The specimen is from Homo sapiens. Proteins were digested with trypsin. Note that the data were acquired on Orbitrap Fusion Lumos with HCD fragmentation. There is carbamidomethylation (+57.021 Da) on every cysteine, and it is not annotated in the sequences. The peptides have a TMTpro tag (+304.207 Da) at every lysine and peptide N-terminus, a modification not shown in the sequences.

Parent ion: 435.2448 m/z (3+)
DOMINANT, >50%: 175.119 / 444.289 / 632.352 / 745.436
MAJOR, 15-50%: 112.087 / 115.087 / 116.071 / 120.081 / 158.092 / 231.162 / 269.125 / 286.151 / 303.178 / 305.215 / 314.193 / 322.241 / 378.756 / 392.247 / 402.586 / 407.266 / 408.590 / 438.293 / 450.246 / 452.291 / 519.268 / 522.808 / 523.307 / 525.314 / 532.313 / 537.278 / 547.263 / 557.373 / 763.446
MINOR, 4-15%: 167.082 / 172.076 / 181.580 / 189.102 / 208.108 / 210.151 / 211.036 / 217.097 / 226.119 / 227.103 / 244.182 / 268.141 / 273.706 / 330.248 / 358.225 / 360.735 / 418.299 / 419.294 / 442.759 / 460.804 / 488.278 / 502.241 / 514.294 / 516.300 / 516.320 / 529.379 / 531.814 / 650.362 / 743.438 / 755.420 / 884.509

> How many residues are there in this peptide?
It has 7 residues.

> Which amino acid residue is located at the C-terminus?
R = arginine.

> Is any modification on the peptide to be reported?
Yes, it bears phosphorylation on S4.

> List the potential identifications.
RLLS(ph)FQR, probability 99%

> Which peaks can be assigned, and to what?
{"imm R-NH3": 112.087, "imm F": 120.081, "y1-NH3": 158.092, "y1": 175.119, "b1 2+": 231.162, "y2-NH3": 286.151, "y2": 303.178, "tag ion": 305.215, "b4-H3PO4 2+": 378.756, "precursor-H3PO4 3+": 402.586, "y3": 450.246, "b5-H3PO4 2+": 452.291, "b6-H3PO4 2+": 516.320, "y4-H3PO4": 519.268, "b2-NH3": 557.373, "y5-H3PO4": 632.352, "y6-H3PO4": 745.436}

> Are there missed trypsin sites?
1 found, after R1.